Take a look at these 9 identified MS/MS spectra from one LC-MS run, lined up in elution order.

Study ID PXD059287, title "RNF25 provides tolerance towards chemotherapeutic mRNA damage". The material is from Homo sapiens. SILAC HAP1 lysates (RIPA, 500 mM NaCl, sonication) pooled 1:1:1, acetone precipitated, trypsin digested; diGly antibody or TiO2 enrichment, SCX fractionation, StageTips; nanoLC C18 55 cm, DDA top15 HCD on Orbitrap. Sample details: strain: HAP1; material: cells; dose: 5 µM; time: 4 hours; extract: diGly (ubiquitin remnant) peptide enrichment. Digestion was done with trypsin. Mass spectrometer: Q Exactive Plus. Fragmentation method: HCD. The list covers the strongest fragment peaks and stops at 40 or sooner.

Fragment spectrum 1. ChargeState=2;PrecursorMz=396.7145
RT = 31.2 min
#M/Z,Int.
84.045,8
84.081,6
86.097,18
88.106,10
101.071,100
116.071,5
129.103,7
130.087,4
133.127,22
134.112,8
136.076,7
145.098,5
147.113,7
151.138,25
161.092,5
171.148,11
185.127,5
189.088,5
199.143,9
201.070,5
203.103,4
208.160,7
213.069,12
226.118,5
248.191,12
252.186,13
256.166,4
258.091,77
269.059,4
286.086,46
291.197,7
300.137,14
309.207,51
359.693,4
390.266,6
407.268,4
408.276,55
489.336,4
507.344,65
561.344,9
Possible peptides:
#1 GC[+125.0477]VVGTK[+4.0251] (prob. 90%)
Source protein: Large ribosomal subunit protein uL3 (RPL3, P39023); Residues: 335-341; Measured neutral mass: 791.414 Da
Peak annotations:
y1: 151.138
y2: 252.186
y3: 309.207
y4: 408.276
y5: 507.344
b2: 286.086
y1-H2O: 133.127
y1-NH3: 134.112
y3-H2O: 291.197
y4-H2O: 390.266
y5-H2O: 489.336
y6-NH3^2: 359.693
a2: 258.091
internal-VV-CO: 171.148
internal-VV: 199.143
internal-VVG: 256.166

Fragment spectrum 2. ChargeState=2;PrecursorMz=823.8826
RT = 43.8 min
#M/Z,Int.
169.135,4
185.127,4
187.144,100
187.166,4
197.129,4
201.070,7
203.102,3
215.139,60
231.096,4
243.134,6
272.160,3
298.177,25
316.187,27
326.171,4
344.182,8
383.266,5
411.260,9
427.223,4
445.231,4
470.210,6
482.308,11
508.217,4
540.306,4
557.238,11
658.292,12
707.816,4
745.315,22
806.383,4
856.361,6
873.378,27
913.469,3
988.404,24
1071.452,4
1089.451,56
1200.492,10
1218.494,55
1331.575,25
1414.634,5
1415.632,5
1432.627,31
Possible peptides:
#1 TLTLETDQSTSGC[+125.0477]R[+10.0083] (prob. 90%)
Source protein: Tigger transposable element-derived protein 2 (TIGD2, Q4W5G0); Residues: 190-203; Measured neutral mass: 1645.751 Da
Peak annotations:
y1: 185.127
y3: 470.210
y4: 557.238
y5: 658.292
y6: 745.315
y7: 873.378
y8: 988.404
y9: 1089.451
y10: 1218.494
y11: 1331.575
y12: 1432.627
b2: 215.139
b3: 316.187
y10-H2O: 1200.492
y12-H2O^2: 707.816
b2-H2O: 197.129
b3-H2O: 298.177
b4-H2O: 411.260
b5-H2O: 540.306
a2: 187.144
internal-ET-CO: 203.102
internal-ET: 231.096
internal-LE: 243.134
internal-TLE-H2O: 326.171
internal-TLE: 344.182
internal-TLET: 445.231

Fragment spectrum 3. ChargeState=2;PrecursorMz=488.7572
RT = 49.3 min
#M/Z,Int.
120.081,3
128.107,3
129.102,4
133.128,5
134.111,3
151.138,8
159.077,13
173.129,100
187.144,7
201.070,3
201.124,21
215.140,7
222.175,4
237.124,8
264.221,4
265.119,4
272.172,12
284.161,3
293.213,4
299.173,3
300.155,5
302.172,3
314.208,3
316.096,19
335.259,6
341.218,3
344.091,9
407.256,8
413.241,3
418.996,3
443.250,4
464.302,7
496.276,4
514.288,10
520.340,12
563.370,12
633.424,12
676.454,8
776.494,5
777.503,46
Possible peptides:
#1 DC[+125.0477]LINAAK[+4.0251] (prob. 90%)
Source protein: T-complex protein 1 subunit alpha (TCP1, P17987); Residues: 146-153; Measured neutral mass: 975.500 Da
Peak annotations:
y1: 151.138
y2: 222.175
y3: 293.213
y4: 407.256
y5: 520.340
y6: 633.424
b2: 344.091
y1-H2O: 133.128
y1-NH3: 134.111
a2: 316.096

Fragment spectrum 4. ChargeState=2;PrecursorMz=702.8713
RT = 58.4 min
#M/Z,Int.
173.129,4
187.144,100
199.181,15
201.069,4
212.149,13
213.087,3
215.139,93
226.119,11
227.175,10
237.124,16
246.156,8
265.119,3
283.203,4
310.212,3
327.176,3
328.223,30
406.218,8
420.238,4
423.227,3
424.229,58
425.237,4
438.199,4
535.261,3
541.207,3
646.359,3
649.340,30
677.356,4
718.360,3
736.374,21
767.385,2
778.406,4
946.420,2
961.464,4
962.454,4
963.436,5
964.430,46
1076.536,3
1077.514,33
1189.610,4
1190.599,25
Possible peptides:
#1 TLLLC[+125.0477]SPQPDGK[+8.0142] (prob. 90%)
Source protein: tRNA-splicing endonuclease subunit Sen34 (TSEN34, Q9BSV6); Residues: 287-298; Measured neutral mass: 1403.728 Da
Peak annotations:
y2: 212.149
y3: 327.176
y4: 424.229
y6: 649.340
y7: 736.374
y8: 964.430
y9: 1077.514
y10: 1190.599
b2: 215.139
b3: 328.223
y4-H2O: 406.218
y5-NH3: 535.261
y7-H2O: 718.360
y8-H2O: 946.420
b3-H2O: 310.212
a2: 187.144
internal-LL-CO: 199.181
internal-PD: 213.087
internal-PQ: 226.119
internal-LL: 227.175
internal-PQPD: 438.199
internal-C[+125.0477]SPQ: 541.207

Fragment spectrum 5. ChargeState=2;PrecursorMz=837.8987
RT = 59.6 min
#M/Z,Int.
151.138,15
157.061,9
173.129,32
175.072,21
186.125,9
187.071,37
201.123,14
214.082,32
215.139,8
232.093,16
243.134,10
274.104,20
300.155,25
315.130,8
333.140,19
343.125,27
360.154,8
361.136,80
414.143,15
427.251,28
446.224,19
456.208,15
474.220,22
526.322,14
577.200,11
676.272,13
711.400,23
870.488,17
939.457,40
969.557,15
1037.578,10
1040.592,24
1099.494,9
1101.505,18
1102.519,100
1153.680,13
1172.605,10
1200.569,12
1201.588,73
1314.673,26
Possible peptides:
#1 SSGEIVYC[+125.0477]GQVFEK[+4.0251] (prob. 90%)
Source protein: Large ribosomal subunit protein eL20 (RPL18A, Q02543); Residues: 57-70; Measured neutral mass: 1673.783 Da
Peak annotations:
y1: 151.138
y3: 427.251
y4: 526.322
y6: 711.400
y7: 939.457
y8: 1102.519
y9: 1201.588
y10: 1314.673
b2: 175.072
b3: 232.093
b4: 361.136
b5: 474.220
b2-H2O: 157.061
b3-H2O: 214.082
b4-H2O: 343.125
b5-H2O: 456.208
a4: 333.140
a5: 446.224
internal-GE: 187.071
internal-EI-CO: 215.139
internal-EI: 243.134
internal-SGE: 274.104
internal-GEI: 300.155
internal-C[+125.0477]GQ: 414.143

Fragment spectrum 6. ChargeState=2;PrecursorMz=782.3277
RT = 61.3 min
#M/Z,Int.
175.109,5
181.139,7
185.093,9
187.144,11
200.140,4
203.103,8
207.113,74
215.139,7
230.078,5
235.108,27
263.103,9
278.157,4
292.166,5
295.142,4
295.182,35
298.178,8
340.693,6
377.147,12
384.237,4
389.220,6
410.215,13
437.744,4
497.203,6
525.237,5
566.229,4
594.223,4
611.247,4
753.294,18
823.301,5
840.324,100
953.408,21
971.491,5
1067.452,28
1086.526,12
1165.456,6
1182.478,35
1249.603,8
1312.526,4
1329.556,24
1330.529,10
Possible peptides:
#1 SFFDNISC[+125.0477]DDNR[+6.0201] (prob. 90%)
Source protein: Protein LSM14 homolog A (LSM14A, Q8ND56); Residues: 368-379; Measured neutral mass: 1562.641 Da
Peak annotations:
y1: 181.139
y2: 295.182
y4: 525.237
y5: 753.294
y6: 840.324
y7: 953.408
y8: 1067.452
y9: 1182.478
y10: 1329.556
b2: 235.108
b4: 497.203
b5: 611.247
y2-NH3: 278.157
y6-NH3: 823.301
y9-NH3: 1165.456
y10-NH3: 1312.526
b5-NH3: 594.223
a2: 207.113
internal-DN: 230.078
internal-FD: 263.103
internal-FF: 295.142
internal-FDN: 377.147

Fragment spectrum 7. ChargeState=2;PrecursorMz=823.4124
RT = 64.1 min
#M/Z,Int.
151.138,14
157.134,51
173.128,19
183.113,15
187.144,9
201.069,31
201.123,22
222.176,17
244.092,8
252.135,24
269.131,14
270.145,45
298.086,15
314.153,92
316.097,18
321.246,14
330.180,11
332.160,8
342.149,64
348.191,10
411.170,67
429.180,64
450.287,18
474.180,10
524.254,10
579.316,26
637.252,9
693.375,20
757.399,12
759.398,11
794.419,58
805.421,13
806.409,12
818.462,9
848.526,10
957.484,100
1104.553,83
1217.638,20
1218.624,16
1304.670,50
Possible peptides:
#1 LC[+125.0477]SLFYTNEEVAK[+4.0251] (prob. 90%)
Source protein: Matrin-3 (MATR3, P43243); Residues: 805-817; Measured neutral mass: 1644.810 Da
Peak annotations:
y1: 151.138
y2: 222.176
y3: 321.246
y4: 450.287
y6: 693.375
y7: 794.419
y8: 957.484
y9: 1104.553
y10: 1217.638
y11: 1304.670
b2: 342.149
b3: 429.180
b3-H2O: 411.170
b4-H2O: 524.254
a2: 314.153
internal-SL-CO: 173.128
internal-SL-H2O: 183.113
internal-SL: 201.123
internal-NE: 244.092
internal-C[+125.0477]S-H2O: 298.086
internal-C[+125.0477]S: 316.097
internal-SLF-H2O: 330.180
internal-SLF: 348.191
internal-TNEE: 474.180

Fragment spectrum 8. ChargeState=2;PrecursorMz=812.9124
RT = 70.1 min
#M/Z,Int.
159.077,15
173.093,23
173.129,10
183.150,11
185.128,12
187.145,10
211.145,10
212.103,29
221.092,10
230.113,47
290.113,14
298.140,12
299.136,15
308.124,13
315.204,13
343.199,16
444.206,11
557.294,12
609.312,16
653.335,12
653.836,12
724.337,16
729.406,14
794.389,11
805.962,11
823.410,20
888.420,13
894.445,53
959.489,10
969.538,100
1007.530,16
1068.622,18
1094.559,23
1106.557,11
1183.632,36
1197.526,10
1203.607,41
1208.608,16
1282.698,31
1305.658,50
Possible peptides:
#1 TAFPNSIAVDLC[+125.0477]SR[+6.0201] (prob. 90%)
Source protein: HEAT repeat-containing protein 3 (HEATR3, Q7Z4Q2); Residues: 435-448; Measured neutral mass: 1623.810 Da
Peak annotations:
y4: 609.312
y5: 724.337
y6: 823.410
y7: 894.445
y8: 1007.530
y9: 1094.559
y10: 1208.608
y11: 1305.658
y11^2: 653.335
b2: 173.093
internal-PNS: 299.136
y11^2+i: 653.836

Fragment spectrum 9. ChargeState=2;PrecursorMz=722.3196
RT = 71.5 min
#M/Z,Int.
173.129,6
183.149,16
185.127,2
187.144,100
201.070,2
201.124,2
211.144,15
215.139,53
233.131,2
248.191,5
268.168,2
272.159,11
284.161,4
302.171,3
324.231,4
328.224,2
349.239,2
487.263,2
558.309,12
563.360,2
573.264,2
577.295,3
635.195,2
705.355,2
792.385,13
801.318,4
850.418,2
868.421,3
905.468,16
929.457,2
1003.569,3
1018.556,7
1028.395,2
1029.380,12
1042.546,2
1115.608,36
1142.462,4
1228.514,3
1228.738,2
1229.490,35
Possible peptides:
#1 TISLC[+125.0477]C[+125.0477]WDSR[+10.0083] (prob. 90%)
Source protein: Cleavage stimulation factor subunit 1 (CSTF1, Q05048); Residues: 375-384; Measured neutral mass: 1442.625 Da
Peak annotations:
y1: 185.127
y2: 272.159
y4: 573.264
y5: 801.318
y6: 1029.380
y7: 1142.462
y8: 1229.490
b2: 215.139
b3: 302.171
b3-H2O: 284.161
a2: 187.144
internal-IS-CO: 173.129
internal-IS: 201.124